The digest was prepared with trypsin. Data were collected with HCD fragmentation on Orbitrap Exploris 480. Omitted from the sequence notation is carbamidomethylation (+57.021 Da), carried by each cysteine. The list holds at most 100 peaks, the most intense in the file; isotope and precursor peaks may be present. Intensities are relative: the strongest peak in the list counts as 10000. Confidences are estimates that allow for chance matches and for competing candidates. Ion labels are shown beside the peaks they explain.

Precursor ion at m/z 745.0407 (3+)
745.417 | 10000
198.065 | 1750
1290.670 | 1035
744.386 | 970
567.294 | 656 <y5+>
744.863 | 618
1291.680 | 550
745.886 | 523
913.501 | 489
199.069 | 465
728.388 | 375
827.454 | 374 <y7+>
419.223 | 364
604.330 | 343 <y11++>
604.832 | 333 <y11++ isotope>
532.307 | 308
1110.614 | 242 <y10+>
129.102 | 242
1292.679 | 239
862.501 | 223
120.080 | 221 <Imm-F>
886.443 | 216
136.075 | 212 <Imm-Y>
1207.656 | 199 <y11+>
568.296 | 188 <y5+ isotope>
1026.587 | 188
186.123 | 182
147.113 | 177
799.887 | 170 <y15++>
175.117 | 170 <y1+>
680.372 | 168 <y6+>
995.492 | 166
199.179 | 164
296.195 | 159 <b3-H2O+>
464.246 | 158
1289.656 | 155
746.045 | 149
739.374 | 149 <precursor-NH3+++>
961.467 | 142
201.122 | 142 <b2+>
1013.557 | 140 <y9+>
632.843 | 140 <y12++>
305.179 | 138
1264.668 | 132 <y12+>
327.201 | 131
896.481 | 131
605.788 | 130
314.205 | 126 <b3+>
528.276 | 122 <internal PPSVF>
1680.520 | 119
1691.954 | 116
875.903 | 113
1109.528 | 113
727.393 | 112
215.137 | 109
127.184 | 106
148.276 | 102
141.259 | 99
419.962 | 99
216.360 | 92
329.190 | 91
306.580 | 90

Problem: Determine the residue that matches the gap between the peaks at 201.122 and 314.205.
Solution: Gap of 113.083 observed, consistent with residue mass 113.084 for leucine or isoleucine (L/I).

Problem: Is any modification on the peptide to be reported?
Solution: The answer is no.

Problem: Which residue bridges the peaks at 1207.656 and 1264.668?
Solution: It works out to 57.012, which fits glycine (G) (residue mass 57.021).

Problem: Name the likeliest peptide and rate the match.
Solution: LSIYSACSSGPPSVFLPHGTR (prob. 99%)

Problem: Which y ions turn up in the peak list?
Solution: y1, y5, y6, y7, y9, y10, y11, y12 and y15.